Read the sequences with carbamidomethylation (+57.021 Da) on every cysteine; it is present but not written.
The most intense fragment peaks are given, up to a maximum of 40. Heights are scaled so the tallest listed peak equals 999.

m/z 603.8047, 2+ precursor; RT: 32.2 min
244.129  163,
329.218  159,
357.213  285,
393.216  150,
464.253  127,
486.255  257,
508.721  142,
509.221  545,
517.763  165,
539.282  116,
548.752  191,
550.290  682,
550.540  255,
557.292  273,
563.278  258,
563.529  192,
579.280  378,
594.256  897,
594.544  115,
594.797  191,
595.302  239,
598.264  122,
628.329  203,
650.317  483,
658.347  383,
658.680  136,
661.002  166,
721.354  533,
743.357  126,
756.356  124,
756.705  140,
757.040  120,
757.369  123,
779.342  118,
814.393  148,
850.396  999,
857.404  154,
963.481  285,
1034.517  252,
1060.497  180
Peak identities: 850.396 y8, 721.354 y7, 650.317 y6, 579.280 y5, 963.481 y9, 357.213 b4, 557.292 b6, 486.255 b5, 1034.517 y10, 595.302 p-H2O(2+) iso1, 628.329 b7, 594.797 p-H2O(2+), 1060.497 b11, 517.763 y10(2+), 244.129 b3, 329.218 a4, 393.216 y3, 814.393 b9, 464.253 y4, 743.357 b8, 539.282 b6-H2O
Leading candidate: TAAIEAADAM[+15.9949]VK
Assignment confidence: near certain
Mods: oxidation on M10
Formula: C50H87N13O19S
Calculated monoisotopic mass: 1205.5962 Da
Precursor mass error: -1.1 ppm
Explained intensity: 54%
Bond coverage: 9 of 11
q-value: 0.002
Precursor neutral mass: 1205.595 Da
Termini: one end was not made by the enzyme
Stretches of unproven order: T1-A2, M10-V11

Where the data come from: This sample is of Salmonella enterica subsp. enterica serovar Typhimurium str. LT2 origin. Recorded for this sample: strain: LT2; treatment: DSSO cross-linker. Protein cleavage by trypsin. Mass spectrometer: Orbitrap Fusion Lumos. Fragmentation method: CID.